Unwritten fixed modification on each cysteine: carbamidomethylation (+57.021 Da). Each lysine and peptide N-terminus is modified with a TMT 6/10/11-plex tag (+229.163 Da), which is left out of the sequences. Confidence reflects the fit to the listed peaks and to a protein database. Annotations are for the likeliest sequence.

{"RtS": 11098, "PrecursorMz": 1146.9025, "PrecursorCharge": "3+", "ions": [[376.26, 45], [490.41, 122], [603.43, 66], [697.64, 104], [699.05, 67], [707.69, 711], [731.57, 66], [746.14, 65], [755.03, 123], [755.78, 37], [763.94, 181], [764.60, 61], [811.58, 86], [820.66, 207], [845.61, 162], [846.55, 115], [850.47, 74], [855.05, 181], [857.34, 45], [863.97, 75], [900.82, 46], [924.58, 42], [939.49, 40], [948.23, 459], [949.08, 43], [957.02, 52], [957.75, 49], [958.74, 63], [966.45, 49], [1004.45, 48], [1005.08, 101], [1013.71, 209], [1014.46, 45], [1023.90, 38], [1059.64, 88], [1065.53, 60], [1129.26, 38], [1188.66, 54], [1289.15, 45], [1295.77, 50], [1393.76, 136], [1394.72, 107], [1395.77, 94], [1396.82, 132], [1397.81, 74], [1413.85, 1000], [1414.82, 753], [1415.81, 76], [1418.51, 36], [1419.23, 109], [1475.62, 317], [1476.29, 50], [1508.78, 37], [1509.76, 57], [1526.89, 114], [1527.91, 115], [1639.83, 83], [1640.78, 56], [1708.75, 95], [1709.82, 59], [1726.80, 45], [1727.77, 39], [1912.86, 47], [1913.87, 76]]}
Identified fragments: y1 at 376.26 | y2 at 490.41 | y3 at 603.43 | y4 at 731.57 | y5 at 845.61 | y6 at 958.74 | y7 at 1059.64 | y8 at 1188.66 | y10 at 1413.85 | y10^2+ at 707.69 | y11 at 1526.89 | y11^2+ at 763.94 | y13^2+ at 900.82 | b6 at 850.47 | b8 at 1065.53 | b11 at 1393.76 | b11^2+ at 697.64 | b12 at 1508.78 | b13 at 1639.83 | b13^2+ at 820.66 | b14 at 1726.80 | b14^2+ at 863.97 | b15 at 1912.86 | b16^2+ at 1013.71 | b24^2+ at 1475.62 | y10-NH3 at 1396.82 | b13-H2O^2+ at 811.58 | b14-H2O at 1708.75 | b14-H2O^2+ at 855.05 | b15-H2O^2+ at 948.23 | b16-H2O^2+ at 1004.45 | b12^2+ or y11-H2O^2+ at 755.03 | b11 isotope at 1394.72 | y10-NH3 isotope at 1397.81 | y10 isotope at 1414.82 | y11 isotope at 1527.91 | b13 isotope at 1640.78 | b14 isotope at 1727.77
Proposed peptide: VEM(ox)GTSSQNDVDMSWIPQETLNQINK (confident)
Mods: oxidation on M3
Theoretical neutral mass: 3437.6849 Da
Backbone bonds with an ion: 16 of 25
Protein: Translocon-associated protein subunit alpha (SSR1, P43307)
Neutral mass: 3437.686 Da
Order not shown by the fragments: V1-S6, S7-Q8, N9-V11, P17-Q18

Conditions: Sample origin: Homo sapiens. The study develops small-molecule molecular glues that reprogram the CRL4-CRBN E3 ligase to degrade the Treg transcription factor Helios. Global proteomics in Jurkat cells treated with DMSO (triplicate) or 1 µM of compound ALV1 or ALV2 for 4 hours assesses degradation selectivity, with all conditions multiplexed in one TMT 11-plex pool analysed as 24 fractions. Conditions of this sample: run type: fraction series; strain: Jurkat; material: cells; health: T-cell acute lymphoblastic leukemia cell line; time: 4 hours; tmt channels: vehicle (DMSO) x3, ALV1 1 µM, ALV2 1 µM; fraction: 22. Peptides were produced with trypsin as the protease. The instrument was Orbitrap Fusion Lumos, and the fragmentation method was CID. Expect fragment mass errors of up to 0.5 m/z.